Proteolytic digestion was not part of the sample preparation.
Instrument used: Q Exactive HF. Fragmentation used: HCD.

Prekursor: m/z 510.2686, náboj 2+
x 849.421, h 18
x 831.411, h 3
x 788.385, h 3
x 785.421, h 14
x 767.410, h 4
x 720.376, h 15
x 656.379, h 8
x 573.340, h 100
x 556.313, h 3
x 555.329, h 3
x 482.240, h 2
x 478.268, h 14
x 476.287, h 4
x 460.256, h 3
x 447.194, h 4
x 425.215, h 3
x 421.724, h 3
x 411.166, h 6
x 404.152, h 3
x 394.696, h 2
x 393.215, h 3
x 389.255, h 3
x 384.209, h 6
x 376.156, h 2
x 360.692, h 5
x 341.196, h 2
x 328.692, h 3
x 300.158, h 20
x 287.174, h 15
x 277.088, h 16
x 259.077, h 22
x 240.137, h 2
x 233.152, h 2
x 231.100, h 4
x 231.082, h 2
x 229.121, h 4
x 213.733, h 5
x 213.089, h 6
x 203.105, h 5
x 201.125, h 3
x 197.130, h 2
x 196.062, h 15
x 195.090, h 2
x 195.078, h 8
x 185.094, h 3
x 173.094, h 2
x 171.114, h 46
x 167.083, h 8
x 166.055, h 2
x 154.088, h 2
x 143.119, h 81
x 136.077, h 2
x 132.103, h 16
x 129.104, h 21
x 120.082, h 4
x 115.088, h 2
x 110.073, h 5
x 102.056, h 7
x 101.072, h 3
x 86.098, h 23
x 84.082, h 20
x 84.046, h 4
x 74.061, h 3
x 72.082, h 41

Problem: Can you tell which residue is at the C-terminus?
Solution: Leucine or isoleucine [L/I].

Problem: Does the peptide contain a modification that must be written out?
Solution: Yes. To be listed: oxidation on M4.

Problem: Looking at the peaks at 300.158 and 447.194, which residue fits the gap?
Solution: Spacing 147.036 -> methionine (M) with oxidation, residue mass 147.035.

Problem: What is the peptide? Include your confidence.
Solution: AVEM[Oxidation]PSRTL, very strong, 99%

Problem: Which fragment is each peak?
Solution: 72.082: Imm-V; 74.061: Imm-T; 84.046: Imm-E-H2O; 86.098: Imm-L/I; 102.056: Imm-E; 132.103: y1+; 143.119: a2+; 167.083: internal PS-H2O; 171.114: b2+; 185.094: internal PS; 201.125: internal VE-CO; 229.121: internal VE; 233.152: y2+; 259.077: internal EM[Oxidation]-H2O; 277.088: internal EM[Oxidation]; 287.174: y5++; 300.158: b3+; 328.692: y6-CH4SO++; 341.196: internal PSR; 360.692: y6++; 376.156: internal VEM[Oxidation]; 389.255: y3+; 393.215: y7-CH4SO++; 425.215: y7++; 447.194: b4+; 476.287: y4+; 478.268: parent-CH4SO++; 555.329: y5-H2O+; 556.313: y5-NH3+; 573.340: y5+; 656.379: y6-CH4SO+; 720.376: y6+; 785.421: y7-CH4SO+; 831.411: y7-H2O+; 849.421: y7+

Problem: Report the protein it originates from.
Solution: Regulating synaptic membrane exocytosis protein 4 (RIMS4, Q9H426), residues 51 to 59.

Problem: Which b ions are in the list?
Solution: b2, b3 and b4.